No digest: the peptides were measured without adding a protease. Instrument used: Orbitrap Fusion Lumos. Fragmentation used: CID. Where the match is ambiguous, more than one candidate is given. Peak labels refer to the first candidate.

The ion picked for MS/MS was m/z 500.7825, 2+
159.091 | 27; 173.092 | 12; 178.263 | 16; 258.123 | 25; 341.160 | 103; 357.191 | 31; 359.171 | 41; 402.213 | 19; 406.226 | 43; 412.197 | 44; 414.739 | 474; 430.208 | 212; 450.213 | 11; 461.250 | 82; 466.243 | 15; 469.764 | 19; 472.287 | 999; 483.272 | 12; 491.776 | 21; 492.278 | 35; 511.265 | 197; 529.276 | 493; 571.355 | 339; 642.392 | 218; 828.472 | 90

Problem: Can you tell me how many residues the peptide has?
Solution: Residue count: 9.

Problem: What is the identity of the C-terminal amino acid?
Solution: Residue: arginine (R).

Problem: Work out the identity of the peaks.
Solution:
Imm-W: 159.091
b2: 173.092
internal WA: 258.123
b3-H2O: 341.160
internal WAV: 357.191
b3: 359.171
a4: 402.213
y7-NH3^2: 406.226
b4-H2O: 412.197
y7^2: 414.739
b4: 430.208
y4: 472.287
parent-H2O^2: 491.776
b5-H2O: 511.265
b5: 529.276
y5: 571.355
y6: 642.392
y7: 828.472

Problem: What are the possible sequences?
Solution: ATWAVPTVR
Confidence: 99%

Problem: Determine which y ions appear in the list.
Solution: y4, y5, y6 and y7.

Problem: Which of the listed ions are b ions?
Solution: b2, b3, b4 and b5.